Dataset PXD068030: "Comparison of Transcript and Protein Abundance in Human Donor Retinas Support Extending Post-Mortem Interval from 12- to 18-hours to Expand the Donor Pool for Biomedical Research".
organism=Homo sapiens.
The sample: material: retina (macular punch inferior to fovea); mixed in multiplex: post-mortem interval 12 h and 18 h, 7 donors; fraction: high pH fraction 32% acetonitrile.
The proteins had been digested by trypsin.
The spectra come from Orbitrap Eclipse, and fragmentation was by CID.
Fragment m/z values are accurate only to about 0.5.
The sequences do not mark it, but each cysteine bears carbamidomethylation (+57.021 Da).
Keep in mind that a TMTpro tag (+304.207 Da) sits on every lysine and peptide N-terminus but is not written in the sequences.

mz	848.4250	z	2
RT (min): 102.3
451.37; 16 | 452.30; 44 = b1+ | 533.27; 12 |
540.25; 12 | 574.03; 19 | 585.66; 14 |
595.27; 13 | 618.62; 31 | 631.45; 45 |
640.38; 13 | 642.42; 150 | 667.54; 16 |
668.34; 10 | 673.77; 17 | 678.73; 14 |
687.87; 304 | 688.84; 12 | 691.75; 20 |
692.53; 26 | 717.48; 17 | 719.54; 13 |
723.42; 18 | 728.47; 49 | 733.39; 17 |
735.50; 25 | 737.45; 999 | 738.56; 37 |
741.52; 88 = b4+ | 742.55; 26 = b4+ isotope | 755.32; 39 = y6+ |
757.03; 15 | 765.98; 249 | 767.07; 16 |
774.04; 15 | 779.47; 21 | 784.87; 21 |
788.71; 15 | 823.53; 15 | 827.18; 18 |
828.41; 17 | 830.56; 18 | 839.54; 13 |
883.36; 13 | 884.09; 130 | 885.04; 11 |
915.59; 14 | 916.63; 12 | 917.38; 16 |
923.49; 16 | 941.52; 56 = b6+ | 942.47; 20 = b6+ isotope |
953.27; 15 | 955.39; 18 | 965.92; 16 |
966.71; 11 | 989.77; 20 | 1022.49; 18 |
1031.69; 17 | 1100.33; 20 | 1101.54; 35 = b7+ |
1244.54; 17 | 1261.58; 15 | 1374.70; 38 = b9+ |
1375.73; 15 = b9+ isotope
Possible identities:
- FSTTSLCCLVGF - 0.90
Mods: only the fixed ones | Elemental formula: C69[13C]7H119N15[15N]2O22S2 | Monoisotopic mass: 1694.8333 Da | Mass error: +1.3 ppm | Bonds covered: 5 of 11 | Source protein: Transmembrane protein 201 (TMEM201, Q5SNT2) | Neutral mass: 1694.835 Da | Cleavage: one end was not made by the enzyme | Stretches of unproven order: S2-T4, S5-L6, C8-L9, V10-F12